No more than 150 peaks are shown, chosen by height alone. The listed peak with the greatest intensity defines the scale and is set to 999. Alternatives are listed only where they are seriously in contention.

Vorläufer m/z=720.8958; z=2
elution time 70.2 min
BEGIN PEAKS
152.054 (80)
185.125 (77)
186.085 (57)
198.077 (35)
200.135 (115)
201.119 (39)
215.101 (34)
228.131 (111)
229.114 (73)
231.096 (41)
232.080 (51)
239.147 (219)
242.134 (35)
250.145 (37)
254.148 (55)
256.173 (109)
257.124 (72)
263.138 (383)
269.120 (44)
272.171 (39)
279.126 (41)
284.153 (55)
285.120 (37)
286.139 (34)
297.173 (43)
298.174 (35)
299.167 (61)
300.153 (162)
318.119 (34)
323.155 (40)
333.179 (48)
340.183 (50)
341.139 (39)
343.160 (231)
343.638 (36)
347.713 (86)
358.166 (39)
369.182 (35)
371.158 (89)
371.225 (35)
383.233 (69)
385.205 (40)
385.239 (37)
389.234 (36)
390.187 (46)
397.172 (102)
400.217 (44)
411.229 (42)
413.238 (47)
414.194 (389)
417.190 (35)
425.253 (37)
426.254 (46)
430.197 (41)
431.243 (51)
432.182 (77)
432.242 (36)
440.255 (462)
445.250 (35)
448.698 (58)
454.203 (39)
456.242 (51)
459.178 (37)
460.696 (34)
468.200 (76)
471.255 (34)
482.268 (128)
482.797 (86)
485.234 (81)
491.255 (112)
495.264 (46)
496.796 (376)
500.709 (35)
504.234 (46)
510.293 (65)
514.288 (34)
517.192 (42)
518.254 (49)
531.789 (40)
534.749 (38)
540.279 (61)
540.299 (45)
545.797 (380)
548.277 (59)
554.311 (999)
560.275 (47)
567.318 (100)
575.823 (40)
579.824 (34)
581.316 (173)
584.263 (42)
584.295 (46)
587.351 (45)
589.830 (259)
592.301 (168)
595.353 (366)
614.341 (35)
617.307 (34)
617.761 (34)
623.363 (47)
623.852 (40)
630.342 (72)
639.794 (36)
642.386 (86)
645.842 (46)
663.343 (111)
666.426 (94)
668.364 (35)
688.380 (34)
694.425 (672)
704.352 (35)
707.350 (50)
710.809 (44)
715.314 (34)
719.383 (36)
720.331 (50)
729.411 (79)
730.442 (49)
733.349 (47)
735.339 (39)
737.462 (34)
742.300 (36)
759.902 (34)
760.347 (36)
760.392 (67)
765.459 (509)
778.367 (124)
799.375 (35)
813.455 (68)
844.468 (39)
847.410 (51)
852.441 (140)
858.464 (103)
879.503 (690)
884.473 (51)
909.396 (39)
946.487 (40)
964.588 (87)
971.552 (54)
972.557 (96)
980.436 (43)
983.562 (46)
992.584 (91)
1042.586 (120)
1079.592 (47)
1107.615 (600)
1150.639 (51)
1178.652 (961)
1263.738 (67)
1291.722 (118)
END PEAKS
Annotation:
* 186.085 = int. AN
* 239.147 = b2-NH3
* 256.173 = b2
* 263.138 = y2
* 300.153 = int. LDA
* 340.183 = int. PEL
* 343.160 = int. NLD
* 347.713 = b6++
* 383.233 = b7++
* 413.238 = int. ELVA
* 414.194 = int. ANLD
* 431.243 = b8-H2O++
* 440.255 = b8++
* 482.268 = b4
* 496.796 = b9++
* 510.293 = int. PELVA
* 545.797 = b10-NH3++
* 554.311 = b10++
* 581.316 = b11-NH3++
* 589.830 = b11++
* 595.353 = b5
* 666.426 = a6
* 694.425 = b6
* 737.462 = a7
* 765.459 = b7
* 879.503 = b8
* 964.588 = a9
* 992.584 = b9
* 1107.615 = b10
* 1178.652 = b11
* 1263.738 = a12
* 1291.722 = b12
Proposed peptides:
  VRPELVANLDALM [99%]
PTMs: none
Theoretical neutral mass: 1439.7806 Da
Precursor mass error: -2.5 ppm
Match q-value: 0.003
Protein's organism: Pseudomonas phage
Order not shown by the fragments: V1-R2, P3-E4

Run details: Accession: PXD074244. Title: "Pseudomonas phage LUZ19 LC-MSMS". The sample comes from Pseudomonas phage LUZ19. Enzyme used for proteolysis: trypsin. The measurements were made on impact II.